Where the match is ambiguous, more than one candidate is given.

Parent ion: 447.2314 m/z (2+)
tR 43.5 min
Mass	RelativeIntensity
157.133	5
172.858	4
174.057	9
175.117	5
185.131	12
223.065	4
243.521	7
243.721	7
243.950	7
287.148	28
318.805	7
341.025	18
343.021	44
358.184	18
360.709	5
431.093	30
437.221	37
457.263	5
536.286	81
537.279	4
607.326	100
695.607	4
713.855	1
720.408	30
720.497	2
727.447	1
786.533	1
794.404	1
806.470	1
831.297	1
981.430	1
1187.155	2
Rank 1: [Acetyl]-MLAVFDR (secure)
PTMs: acetylation on the N-terminus; Theoretical neutral mass: 892.4477 Da; Error: +0.6 ppm; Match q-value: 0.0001; Neutral mass: 892.448 Da; Stretches of unproven order: F5-D6
Peaks accounted for:
ion	m/z
y5	607.33
y4	536.29
y3	437.22
y6	720.41
b2	287.15
b3	358.18
int. LA	185.13
b1	174.06
int. LA-CO	157.13
y1	175.12
y6^2	360.71

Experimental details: Taxon: Actinidia chinensis. Experimental condition: material: extracellular vesicles from pollen; treatment: germinated pollen; medium: germination medium (10% sucrose, boric acid, calcium nitrate). The peptides come from proteins digested with trypsin. Instrument = TripleTOF 6600.